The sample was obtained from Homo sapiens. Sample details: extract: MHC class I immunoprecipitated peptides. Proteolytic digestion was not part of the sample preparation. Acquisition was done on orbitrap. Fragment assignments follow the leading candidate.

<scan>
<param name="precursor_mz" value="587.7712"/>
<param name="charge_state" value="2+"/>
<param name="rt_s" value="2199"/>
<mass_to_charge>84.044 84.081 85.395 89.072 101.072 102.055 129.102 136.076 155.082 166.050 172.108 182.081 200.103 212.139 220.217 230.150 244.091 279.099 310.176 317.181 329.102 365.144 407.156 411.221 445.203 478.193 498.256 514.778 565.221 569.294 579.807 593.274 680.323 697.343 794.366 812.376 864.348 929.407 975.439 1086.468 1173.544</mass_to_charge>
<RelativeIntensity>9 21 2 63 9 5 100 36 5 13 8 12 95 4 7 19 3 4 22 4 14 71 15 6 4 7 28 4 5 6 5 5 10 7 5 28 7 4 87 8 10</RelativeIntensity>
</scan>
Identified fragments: 182.08 = y1; 310.18 = y2; 411.22 = y3; 498.26 = y4; 569.29 = y5; 812.38 = y7; 975.44 = y8; 200.10 = b2; 478.19 = b4; 680.32 = y6-NH3; 794.37 = y7-H2O; 1086.47 = y9-NH3; 172.11 = a2; 212.14 = internal TK-H2O; 230.15 = internal TK; 244.09 = internal DQ; 279.10 = internal YD; 317.18 = internal STK; 407.16 = internal QYD; 84.04 = immonium Q-NH3; 84.08 = immonium K-NH3; 101.07 = immonium Q; 136.08 = immonium Y
Proposed peptide: AQYDQASTKY
Match probability: 0.99
Modified residues: none | Calculated monoisotopic mass: 1173.5302 Da | Intensity explained: 57% | Cleavages seen: 8 of 9 | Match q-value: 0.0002 | Source protein: Centromere protein F (CENPF, P49454) | Species: Homo sapiens | Measured neutral mass: 1173.528 Da | Order not shown by the fragments: A1-Q2